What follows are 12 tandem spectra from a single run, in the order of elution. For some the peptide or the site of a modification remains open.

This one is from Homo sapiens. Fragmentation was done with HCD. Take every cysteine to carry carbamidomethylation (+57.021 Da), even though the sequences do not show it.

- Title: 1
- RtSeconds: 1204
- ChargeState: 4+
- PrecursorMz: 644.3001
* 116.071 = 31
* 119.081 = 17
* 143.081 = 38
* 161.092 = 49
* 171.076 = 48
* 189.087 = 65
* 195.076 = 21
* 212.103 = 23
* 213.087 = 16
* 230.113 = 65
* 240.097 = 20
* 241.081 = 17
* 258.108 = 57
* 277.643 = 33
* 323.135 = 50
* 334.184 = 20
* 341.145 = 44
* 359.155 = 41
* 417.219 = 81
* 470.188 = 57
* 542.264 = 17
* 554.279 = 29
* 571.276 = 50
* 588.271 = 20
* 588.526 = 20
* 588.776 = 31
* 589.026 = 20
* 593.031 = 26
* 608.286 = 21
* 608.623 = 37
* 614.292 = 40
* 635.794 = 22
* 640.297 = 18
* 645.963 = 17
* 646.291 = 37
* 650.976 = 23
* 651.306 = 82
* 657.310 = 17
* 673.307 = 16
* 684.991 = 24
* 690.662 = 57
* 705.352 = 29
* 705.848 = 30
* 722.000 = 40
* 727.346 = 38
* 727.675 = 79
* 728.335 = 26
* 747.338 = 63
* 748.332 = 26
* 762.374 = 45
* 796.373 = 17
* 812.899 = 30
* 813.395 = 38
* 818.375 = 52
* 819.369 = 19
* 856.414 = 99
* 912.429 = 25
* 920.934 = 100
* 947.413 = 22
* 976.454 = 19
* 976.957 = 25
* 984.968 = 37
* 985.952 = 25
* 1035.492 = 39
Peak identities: 417.219 y4 | 554.279 y5 | 277.643 y5 2+ | 334.184 y6 2+ | 705.352 y13 2+ | 762.374 y14 2+ | 812.899 y15 2+ | 542.264 y15 3+ | 856.414 y16 2+ | 571.276 y16 3+ | 920.934 y17 2+ | 614.292 y17 3+ | 984.968 y18 2+ | 1035.492 y19 2+ | 690.662 y19 3+ | 189.087 b2 | 912.429 y17-NH3 2+ | 976.454 y18-NH3 2+ | 171.076 b2-H2O | 258.108 b3-H2O | 359.155 b4-H2O | 161.092 a2 | 212.103 internal TQ-H2O | 230.113 internal TQ | 705.848 y13 2+ 13C | 813.395 y15 2+ 13C | 976.957 y18-NH3 2+ 13C
Call: STSTQTQESTNGQNRGTEIHGQGR
Chance of being right: 90%
Runners-up: none in contention
Monoisotopic mass: 2573.1814 Da; Taxon: Homo sapiens; Order not fixed by the main ion series: S1-T2, S3-Q5, G12-E18, G21-R24

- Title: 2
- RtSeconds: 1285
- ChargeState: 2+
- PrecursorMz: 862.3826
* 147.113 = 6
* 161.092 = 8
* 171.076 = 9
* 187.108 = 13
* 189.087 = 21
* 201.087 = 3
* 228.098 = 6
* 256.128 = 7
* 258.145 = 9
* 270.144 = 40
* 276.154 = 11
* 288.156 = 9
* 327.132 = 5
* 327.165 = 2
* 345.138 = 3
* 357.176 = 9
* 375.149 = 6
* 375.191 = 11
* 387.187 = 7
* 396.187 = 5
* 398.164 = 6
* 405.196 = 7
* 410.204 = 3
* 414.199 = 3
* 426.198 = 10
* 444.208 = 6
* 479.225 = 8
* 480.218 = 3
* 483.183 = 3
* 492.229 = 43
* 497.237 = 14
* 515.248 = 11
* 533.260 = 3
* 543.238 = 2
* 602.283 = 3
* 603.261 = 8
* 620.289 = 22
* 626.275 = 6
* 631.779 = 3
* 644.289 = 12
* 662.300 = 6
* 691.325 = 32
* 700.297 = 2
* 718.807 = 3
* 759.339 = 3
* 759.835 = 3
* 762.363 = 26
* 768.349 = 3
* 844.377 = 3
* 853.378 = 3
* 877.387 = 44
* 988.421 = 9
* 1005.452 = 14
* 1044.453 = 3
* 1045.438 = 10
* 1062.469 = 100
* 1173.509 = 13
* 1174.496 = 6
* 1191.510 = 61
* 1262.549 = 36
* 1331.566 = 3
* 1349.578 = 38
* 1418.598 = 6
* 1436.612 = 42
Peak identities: 147.113 y1 | 276.154 y2 | 405.196 y3 | 492.229 y4 | 620.289 y5 | 691.325 y6 | 762.363 y7 | 877.387 y8 | 1005.452 y9 | 1062.469 y10 | 1191.510 y11 | 1262.549 y12 | 631.779 y12 2+ | 1349.578 y13 | 1436.612 y14 | 718.807 y14 2+ | 768.349 y15 2+ | 189.087 b2 | 288.156 b3 | 375.191 b4 | 533.260 b6 | 662.300 b7 | 258.145 y2-H2O | 387.187 y3-H2O | 602.283 y5-H2O | 603.261 y5-NH3 | 988.421 y9-NH3 | 1044.453 y10-H2O | 1045.438 y10-NH3 | 1173.509 y11-H2O | 1174.496 y11-NH3 | 1331.566 y13-H2O | 1418.598 y14-H2O | 759.339 y15-H2O 2+ | 759.835 y15-NH3 2+ | 171.076 b2-H2O | 270.144 b3-H2O | 357.176 b4-H2O | 444.208 b5-H2O | 515.248 b6-H2O | 644.289 b7-H2O | 161.092 a2 | 853.378 precursor-H2O 2+ | 187.108 internal SV | 201.087 internal AQ[Deamidated] | 327.132 internal QSE-H2O | 345.138 internal QSE | 375.149 internal SSAQ[Deamidated]
Call: TSVSSAQ[Deamidated]GQDAAQSEEK
Chance of being right: 99%
Runners-up: none in contention
Monoisotopic mass: 1722.7544 Da; Taxon: Homo sapiens; Order not fixed by the main ion series: T1-S2

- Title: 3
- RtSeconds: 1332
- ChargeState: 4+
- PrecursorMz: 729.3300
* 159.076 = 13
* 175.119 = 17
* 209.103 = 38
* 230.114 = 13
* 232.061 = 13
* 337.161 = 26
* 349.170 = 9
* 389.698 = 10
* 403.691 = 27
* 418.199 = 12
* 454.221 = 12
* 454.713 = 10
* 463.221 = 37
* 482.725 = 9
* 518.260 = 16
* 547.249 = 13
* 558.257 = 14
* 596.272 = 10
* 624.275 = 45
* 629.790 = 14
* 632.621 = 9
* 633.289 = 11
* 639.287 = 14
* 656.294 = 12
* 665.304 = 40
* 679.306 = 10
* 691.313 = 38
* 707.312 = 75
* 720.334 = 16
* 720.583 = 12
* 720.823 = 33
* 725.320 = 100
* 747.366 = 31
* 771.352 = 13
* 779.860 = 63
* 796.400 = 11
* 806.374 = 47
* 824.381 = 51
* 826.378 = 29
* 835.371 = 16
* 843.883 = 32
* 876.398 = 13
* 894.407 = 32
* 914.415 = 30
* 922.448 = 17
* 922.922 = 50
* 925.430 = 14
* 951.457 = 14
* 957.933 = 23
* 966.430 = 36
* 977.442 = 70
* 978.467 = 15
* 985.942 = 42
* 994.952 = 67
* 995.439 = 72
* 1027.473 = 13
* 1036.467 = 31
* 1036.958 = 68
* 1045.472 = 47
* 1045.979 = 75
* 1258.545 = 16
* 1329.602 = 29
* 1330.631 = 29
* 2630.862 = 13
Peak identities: 995.439 y20 2+ | 209.103 b2 | 337.161 b3 | 624.275 b6 | 725.320 b7 | 824.381 b8 | 925.430 b9 | 463.221 b9 2+ | 720.823 y14-H2O 2+ | 835.371 y16-H2O 2+ | 914.415 y18-H2O 2+ | 1036.958 y21-H2O 2+ | 707.312 b7-H2O | 806.374 b8-H2O | 403.691 b8-H2O 2+ | 454.221 b9-H2O 2+ | 454.713 b9-NH3 2+ | 482.725 b10-H2O 2+ | 159.076 internal TG | 230.114 internal QT
Call: AHQTGETVTGSGTQTQAGATQTVEQDSSH
Chance of being right: 60%
Runners-up: something unlisted - 40%

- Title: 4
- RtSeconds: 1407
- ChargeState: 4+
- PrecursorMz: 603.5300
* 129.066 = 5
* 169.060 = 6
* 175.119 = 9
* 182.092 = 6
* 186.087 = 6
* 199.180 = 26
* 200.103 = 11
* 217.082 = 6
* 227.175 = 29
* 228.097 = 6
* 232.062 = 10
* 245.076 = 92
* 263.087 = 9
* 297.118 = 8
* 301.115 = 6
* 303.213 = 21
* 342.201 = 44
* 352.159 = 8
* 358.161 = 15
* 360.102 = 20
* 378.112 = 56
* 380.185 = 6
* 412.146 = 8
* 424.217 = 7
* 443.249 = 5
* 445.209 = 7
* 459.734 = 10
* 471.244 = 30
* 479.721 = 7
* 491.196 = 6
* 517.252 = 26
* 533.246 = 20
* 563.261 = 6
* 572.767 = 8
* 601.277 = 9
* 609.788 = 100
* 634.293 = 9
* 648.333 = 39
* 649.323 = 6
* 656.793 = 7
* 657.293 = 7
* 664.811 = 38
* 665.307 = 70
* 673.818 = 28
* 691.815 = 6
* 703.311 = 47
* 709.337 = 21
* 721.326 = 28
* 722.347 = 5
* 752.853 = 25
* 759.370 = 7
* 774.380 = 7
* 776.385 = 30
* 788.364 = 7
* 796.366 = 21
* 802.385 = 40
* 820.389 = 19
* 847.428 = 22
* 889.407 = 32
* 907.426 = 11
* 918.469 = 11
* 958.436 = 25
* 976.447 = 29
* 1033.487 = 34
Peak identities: 175.119 y1 | 303.213 y2 | 648.333 y5 | 776.385 y6 | 847.428 y7 | 424.217 y7 2+ | 918.469 y8 | 459.734 y8 2+ | 1033.487 y9 | 517.252 y9 2+ | 609.788 y11 2+ | 673.818 y12 2+ | 709.337 y13 2+ | 752.853 y14 2+ | 796.366 y15 2+ | 169.060 b2 | 533.246 b5 | 634.293 b6 | 721.326 b7 | 820.389 b8 | 907.426 b9 | 759.370 y6-NH3 | 380.185 y6-NH3 2+ | 572.767 y10-NH3 2+ | 601.277 y11-NH3 2+ | 664.811 y12-H2O 2+ | 665.307 y12-NH3 2+ | 703.311 b7-H2O | 352.159 b7-H2O 2+ | 802.385 b8-H2O | 445.209 b9-H2O 2+ | 976.447 b10-H2O | 186.087 internal QG | 200.103 internal AQ | 217.082 internal SE | 301.115 internal GQD
Call: [Gln->pyro-Glu]-QGNLHTSVSSAQGQDAAQSEEKR
Chance of being right: 90%
Runners-up: none in contention
Monoisotopic mass: 2410.1109 Da; Taxon: Homo sapiens; Order not fixed by the main ion series: Q1-G2, N3-H5, G13-Q14, S19-E21

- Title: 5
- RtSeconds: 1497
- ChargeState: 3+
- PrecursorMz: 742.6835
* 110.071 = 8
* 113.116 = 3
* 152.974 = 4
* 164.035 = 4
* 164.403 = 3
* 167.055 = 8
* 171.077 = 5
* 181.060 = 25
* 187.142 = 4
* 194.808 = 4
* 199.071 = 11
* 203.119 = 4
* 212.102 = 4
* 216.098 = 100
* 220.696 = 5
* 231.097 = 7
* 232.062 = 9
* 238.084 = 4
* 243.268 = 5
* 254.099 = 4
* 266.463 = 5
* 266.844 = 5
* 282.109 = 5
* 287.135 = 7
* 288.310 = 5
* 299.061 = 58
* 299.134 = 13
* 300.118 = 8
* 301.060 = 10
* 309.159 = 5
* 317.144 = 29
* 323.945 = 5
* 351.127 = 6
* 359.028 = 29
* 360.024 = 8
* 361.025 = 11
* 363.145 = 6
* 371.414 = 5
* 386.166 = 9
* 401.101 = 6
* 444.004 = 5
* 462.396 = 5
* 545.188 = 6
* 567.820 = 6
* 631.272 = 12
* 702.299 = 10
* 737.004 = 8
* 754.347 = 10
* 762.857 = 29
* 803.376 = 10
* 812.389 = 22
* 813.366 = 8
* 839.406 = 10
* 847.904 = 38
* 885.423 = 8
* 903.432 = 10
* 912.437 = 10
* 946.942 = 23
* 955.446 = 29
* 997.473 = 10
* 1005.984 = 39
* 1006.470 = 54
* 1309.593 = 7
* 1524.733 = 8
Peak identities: 631.272 y6 | 702.299 y7 | 1309.593 y12 | 762.857 y15 2+ | 812.389 y16 2+ | 847.904 y17 2+ | 955.446 y19 2+ | 1005.984 y20 2+ | 216.098 b2 | 317.144 b3 | 803.376 b8 | 1524.733 b15 | 231.097 y2-H2O | 839.406 y17-NH3 2+ | 903.432 y18-NH3 2+ | 946.942 y19-NH3 2+ | 997.473 y20-NH3 2+ | 199.071 b2-NH3 | 299.134 b3-H2O | 300.118 b3-NH3 | 386.166 b4-H2O | 754.347 b15-NH3 2+ | 737.004 precursor-NH3 3+ | 287.135 internal SQA | 110.071 immonium H
Call: SQTSQAVTGGHTQIQAGSHTET
Chance of being right: 90%
Runners-up: none in contention
Monoisotopic mass: 2225.0309 Da; Taxon: Homo sapiens; Order not fixed by the main ion series: S1-Q2, S4-Q5, H11-Q15, G17-T22

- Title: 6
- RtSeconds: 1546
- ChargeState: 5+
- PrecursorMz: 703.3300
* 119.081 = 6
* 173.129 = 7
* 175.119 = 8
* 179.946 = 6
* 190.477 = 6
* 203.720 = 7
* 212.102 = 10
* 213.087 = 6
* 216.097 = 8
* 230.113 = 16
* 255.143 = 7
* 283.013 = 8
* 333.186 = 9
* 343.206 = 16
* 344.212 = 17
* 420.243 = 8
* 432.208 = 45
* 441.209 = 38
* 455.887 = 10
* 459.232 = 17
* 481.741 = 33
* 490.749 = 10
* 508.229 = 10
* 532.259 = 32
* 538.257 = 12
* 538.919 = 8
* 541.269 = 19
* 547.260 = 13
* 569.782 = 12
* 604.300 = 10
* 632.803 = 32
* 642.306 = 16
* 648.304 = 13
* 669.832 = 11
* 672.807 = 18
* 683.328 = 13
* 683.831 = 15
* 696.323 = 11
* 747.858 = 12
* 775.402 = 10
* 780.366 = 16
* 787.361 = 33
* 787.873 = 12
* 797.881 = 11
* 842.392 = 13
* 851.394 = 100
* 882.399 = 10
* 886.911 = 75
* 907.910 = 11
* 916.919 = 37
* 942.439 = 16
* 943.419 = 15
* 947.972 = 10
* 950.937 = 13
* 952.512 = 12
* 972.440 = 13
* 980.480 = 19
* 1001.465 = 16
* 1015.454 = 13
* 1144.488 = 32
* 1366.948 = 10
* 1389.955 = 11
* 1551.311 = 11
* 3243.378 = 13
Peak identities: 175.119 y1 | 333.186 y3 | 1015.454 y9 | 508.229 y9 2+ | 1144.488 y10 | 672.807 y12 2+ | 787.361 y14 2+ | 851.394 y16 2+ | 886.911 y17 2+ | 950.937 y18 2+ | 1001.465 y19 2+ | 780.366 b7 | 441.209 b8 2+ | 980.480 b9 | 490.749 b9 2+ | 541.269 b10 2+ | 569.782 b11 2+ | 538.257 b16 3+ | 972.440 b29 3+ | 842.392 y16-H2O 2+ | 942.439 y18-NH3 2+ | 432.208 b8-H2O 2+ | 481.741 b9-H2O 2+ | 532.259 b10-H2O 2+ | 604.300 b12-H2O 2+ | 632.803 b13-H2O 2+ | 683.328 b14-H2O 2+ | 683.831 b14-NH3 2+ | 747.858 b15-NH3 2+ | 797.881 b16-H2O 2+ | 212.102 internal QT-H2O | 230.113 internal QT
Call: RAHQTGETVTGSGTQTQAGATQTVEQDSSHQTGR
Chance of being right: 90%
Runners-up: none in contention
Monoisotopic mass: 3511.6272 Da; Taxon: Homo sapiens; Order not fixed by the main ion series: R1-E7, S12-Q15, G19-A20, T21-Q22, T23-V24, Q26-S29, H30-Q31, T32-G33

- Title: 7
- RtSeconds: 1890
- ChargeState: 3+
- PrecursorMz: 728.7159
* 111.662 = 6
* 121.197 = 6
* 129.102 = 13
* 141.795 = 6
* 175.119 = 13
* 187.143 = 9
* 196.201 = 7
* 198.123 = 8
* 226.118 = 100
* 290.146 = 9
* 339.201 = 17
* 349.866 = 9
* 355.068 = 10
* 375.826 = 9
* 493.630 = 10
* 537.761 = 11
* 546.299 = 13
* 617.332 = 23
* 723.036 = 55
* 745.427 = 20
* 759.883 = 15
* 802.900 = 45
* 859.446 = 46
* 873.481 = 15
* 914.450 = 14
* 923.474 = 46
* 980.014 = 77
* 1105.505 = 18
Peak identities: 175.119 y1 | 546.299 y5 | 617.332 y6 | 745.427 y7 | 873.481 y8 | 802.900 y15 2+ | 859.446 y16 2+ | 923.474 y17 2+ | 980.014 y18 2+ | 226.118 b2 | 339.201 b3 | 198.123 a2 | 723.036 precursor-NH3 3+
Call: PQIQLSGQTEQTQKAGEGKR
Chance of being right: 90%
Runners-up: none in contention
Monoisotopic mass: 2183.1295 Da; Taxon: Homo sapiens; Order not fixed by the main ion series: P1-Q2, S6-T12, G16-K19

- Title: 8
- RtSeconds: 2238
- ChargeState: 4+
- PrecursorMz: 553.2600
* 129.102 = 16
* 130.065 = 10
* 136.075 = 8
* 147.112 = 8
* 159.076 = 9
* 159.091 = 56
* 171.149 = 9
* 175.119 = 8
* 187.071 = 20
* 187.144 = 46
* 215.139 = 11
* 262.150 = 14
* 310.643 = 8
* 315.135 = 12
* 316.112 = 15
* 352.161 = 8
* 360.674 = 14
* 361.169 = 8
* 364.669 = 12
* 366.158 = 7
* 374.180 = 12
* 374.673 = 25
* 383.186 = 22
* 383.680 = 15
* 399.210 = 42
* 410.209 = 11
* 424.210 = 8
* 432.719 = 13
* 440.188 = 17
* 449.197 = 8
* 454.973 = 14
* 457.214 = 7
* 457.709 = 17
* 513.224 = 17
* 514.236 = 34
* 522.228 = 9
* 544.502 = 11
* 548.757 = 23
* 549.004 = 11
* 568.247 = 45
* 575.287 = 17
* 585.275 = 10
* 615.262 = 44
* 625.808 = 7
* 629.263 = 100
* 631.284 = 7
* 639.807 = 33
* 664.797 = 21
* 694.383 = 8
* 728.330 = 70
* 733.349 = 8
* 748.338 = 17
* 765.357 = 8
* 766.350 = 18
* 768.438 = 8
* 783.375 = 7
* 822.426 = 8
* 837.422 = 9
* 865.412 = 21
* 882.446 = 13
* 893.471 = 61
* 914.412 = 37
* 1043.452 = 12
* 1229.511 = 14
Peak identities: 175.119 y1 | 262.150 y2 | 399.210 y3 | 514.236 y4 | 629.263 y5 | 315.135 y5 2+ | 728.330 y6 | 364.669 y6 2+ | 914.412 y7 | 457.709 y7 2+ | 1043.452 y8 | 522.228 y8 2+ | 1229.511 y10 | 615.262 y10 2+ | 664.797 y11 2+ | 457.214 b4 | 585.275 b5 | 783.375 b7 | 882.446 b8 | 449.197 y7-NH3 2+ | 513.224 y8-H2O 2+ | 440.188 b4-NH3 | 568.247 b5-NH3 | 765.357 b7-H2O | 766.350 b7-NH3 | 383.186 b7-H2O 2+ | 383.680 b7-NH3 2+ | 865.412 b8-NH3 | 432.719 b8-H2O 2+ | 575.287 b11-H2O 2+ | 639.807 b12-H2O 2+ | 548.757 precursor-H2O 4+ | 549.004 precursor-NH3 4+ | 159.076 internal GE-CO | 187.071 internal GE | 316.112 internal GEE | 159.091 immonium W
Call: QGDRQPTVVGEEWVDDHSR
Chance of being right: 99%
Runners-up: none in contention
Monoisotopic mass: 2209.0148 Da; Taxon: Homo sapiens; Order not fixed by the main ion series: Q1-R4, P6-T7, G10-E11

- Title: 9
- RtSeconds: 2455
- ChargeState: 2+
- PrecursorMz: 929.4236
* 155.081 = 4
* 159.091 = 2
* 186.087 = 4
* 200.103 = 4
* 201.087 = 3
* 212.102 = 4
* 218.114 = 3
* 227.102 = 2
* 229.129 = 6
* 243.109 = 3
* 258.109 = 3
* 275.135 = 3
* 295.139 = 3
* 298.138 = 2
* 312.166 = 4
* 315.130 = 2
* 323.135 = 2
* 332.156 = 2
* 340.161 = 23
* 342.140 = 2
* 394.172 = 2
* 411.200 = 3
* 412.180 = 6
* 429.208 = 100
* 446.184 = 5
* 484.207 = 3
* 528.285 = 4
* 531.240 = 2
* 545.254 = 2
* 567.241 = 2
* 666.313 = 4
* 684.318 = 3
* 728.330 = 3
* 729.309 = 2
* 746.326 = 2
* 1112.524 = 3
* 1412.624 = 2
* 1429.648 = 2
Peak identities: 218.114 y2 | 275.135 y3 | 332.156 y4 | 429.208 y5 | 528.285 y6 | 1112.524 y12 | 446.184 b3 | 545.254 b4 | 746.326 b6 | 1429.648 b13 | 200.103 y2-H2O | 201.087 y2-NH3 | 258.109 y3-NH3 | 315.130 y4-NH3 | 412.180 y5-NH3 | 729.309 b6-NH3 | 1412.624 b13-NH3 | 155.081 internal PG | 186.087 internal GQ | 212.102 internal NP | 227.102 internal PE | 243.109 internal GGQ | 298.138 internal PEA | 340.161 internal PGGQ | 484.207 internal PEAGE | 159.091 immonium W
Call: WMQVSNPEAGETVPGGQA
Chance of being right: 90%
Runners-up: none in contention
Monoisotopic mass: 1856.8363 Da; Taxon: Homo sapiens; Order not fixed by the main ion series: W1-Q3, S5-N6, P7-T12, Q17-A18

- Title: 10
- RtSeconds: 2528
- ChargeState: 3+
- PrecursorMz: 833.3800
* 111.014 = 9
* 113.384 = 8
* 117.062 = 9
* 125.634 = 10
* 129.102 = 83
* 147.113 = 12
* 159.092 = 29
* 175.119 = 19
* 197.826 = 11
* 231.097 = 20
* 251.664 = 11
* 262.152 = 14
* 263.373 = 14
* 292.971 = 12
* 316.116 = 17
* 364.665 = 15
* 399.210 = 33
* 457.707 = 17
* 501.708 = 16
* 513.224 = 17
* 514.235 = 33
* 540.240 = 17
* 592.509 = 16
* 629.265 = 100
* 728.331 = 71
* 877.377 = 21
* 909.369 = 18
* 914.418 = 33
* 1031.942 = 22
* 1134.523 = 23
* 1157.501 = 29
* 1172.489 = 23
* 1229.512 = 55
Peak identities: 175.119 y1 | 262.152 y2 | 399.210 y3 | 514.235 y4 | 629.265 y5 | 728.331 y6 | 364.665 y6 2+ | 914.418 y7 | 457.707 y7 2+ | 1172.489 y9 | 1229.512 y10 | 231.097 b2 | 513.224 y8-H2O 2+ | 159.092 immonium W
Call: TEGQGDRQPTVVGEEWVDDHSR with an M+1 precursor
Chance of being right: 35%
Runners-up: TEGQ[Deamidated]GDRQPTVVGEEWVDDHSR - 30%; TEGQGDRQ[Deamidated]PTVVGEEWVDDHSR - 25%
Taxon: Homo sapiens

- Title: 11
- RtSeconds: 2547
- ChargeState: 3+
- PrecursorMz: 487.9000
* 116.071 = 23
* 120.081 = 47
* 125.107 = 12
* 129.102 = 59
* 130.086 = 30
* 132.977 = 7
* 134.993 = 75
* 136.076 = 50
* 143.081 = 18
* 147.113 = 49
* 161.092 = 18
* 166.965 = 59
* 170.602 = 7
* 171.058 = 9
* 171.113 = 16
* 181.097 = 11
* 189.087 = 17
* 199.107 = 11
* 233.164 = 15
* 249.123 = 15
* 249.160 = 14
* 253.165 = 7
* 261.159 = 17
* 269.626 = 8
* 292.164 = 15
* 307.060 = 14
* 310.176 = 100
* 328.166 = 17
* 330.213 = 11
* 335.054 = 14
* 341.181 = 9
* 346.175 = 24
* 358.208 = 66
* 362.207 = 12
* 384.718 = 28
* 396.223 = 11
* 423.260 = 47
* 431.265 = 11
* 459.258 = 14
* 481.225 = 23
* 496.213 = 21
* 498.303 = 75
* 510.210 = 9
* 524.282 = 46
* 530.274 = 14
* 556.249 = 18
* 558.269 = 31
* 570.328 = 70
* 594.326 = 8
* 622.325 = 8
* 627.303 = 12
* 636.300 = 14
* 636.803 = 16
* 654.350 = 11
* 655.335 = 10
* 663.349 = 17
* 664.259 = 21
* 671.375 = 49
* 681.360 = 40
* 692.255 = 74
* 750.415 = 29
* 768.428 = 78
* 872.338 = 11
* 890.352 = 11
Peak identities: 147.113 y1 | 261.159 y2 | 358.208 y3 | 249.123 b2 | 129.102 y1-H2O | 130.086 y1-NH3 | 341.181 y3-NH3 | 120.081 immonium F
Call: TFQSETPTDPPNK
Chance of being right: 90%
Runners-up: none in contention
Monoisotopic mass: 1460.6783 Da; Order not fixed by the main ion series: T1-F2, Q3-P10

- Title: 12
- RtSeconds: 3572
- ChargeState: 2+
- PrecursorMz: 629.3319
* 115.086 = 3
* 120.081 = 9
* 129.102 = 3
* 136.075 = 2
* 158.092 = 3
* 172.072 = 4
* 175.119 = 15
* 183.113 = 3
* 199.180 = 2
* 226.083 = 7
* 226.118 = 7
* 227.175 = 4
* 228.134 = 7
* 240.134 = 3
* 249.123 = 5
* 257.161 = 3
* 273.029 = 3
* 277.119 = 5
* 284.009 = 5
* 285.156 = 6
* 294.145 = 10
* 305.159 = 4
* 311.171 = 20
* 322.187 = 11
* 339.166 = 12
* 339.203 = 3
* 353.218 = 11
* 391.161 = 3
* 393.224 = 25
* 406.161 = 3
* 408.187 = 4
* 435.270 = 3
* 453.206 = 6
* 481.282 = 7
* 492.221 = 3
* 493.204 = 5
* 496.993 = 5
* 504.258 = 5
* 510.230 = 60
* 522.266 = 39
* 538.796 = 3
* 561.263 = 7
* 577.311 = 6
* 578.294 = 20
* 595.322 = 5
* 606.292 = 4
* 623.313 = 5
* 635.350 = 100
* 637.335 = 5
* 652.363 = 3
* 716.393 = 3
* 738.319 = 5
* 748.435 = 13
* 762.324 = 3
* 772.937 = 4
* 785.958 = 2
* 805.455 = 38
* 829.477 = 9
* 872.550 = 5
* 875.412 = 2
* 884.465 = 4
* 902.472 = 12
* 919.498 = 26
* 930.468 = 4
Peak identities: 175.119 y1 | 322.187 y2 | 393.224 y3 | 522.266 y4 | 635.350 y5 | 748.435 y6 | 805.455 y7 | 919.498 y8 | 226.083 b2 | 339.166 b3 | 453.206 b4 | 510.230 b5 | 623.313 b6 | 158.092 y1-NH3 | 305.159 y2-NH3 | 504.258 y4-H2O | 902.472 y8-NH3 | 492.221 b5-H2O | 493.204 b5-NH3 | 606.292 b6-NH3 | 311.171 a3 | 595.322 a6 | 172.072 internal NG | 199.180 internal II-CO | 227.175 internal II | 228.134 internal NI | 285.156 internal ING | 120.081 immonium F
Call: [Gln->pyro-Glu]-QNINGIIEAFR
Chance of being right: 99%
Runners-up: none in contention
Monoisotopic mass: 1256.6513 Da; Taxon: Homo sapiens; Order not fixed by the main ion series: Q1-N2